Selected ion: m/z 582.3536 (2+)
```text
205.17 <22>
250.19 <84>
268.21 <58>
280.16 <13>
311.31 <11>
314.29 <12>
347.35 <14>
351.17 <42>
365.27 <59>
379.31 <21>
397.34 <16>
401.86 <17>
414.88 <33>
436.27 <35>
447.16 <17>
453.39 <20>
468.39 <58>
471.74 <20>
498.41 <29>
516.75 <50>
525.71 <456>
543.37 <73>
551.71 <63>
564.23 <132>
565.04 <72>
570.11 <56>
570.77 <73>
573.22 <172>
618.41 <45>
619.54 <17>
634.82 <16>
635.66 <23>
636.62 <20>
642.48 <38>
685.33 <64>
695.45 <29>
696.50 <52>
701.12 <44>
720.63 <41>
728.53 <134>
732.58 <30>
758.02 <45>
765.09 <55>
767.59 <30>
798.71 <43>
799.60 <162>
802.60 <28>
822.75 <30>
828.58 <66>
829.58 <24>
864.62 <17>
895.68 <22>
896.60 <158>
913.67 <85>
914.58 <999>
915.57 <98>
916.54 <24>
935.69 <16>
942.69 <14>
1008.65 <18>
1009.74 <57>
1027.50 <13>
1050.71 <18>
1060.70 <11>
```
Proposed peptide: IK(+8.01)DAFLAELK(+8.01)
Probability: 99%
Alternative assignments: -
Molecular formula: C42[13C]12H90N8[15N]4O15
Calculated monoisotopic mass: 1162.6933 Da
Precursor error: -0.5 ppm
Cleavages seen: 8 of 9
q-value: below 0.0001
Source protein: Putative aldehyde dehydrogenase (SAV2122, Q99SD6)
Measured neutral mass: 1162.693 Da
Peak labels:
| m/z | ion |
|---|---|
| 914.58 | y8 |
| 525.71 | y9 2+ |
| 573.22 | parent-H2O 2+ |
| 799.60 | y7 |
| 896.60 | b8 |
| 728.53 | y6 |
| 915.57 | y8 isotope |
| 250.19 | b2 |
| 365.27 | b3 |
| 268.21 | y2 |
| 468.39 | y4 |
| 1009.74 | b9 |
| 696.50 | b6 |
| 436.27 | b4 |
| 767.59 | b7 |
| 379.31 | y3-H2O |
| 397.34 | y3 |

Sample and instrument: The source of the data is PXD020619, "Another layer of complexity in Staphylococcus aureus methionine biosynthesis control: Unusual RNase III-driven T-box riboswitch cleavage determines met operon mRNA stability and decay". Species of origin: Staphylococcus aureus subsp. aureus str. Newman. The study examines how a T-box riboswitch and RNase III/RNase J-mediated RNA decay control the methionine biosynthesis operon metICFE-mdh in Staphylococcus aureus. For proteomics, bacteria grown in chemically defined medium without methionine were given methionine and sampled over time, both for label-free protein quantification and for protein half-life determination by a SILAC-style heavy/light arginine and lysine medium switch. Recorded for this sample: strain: Newman; material: cells; medium: chemically defined medium without methionine; treatment: methionine addition after methionine deprivation; dose: 10 mM methionine. Enzyme: trypsin. Fragment m/z values are accurate only to about 0.5.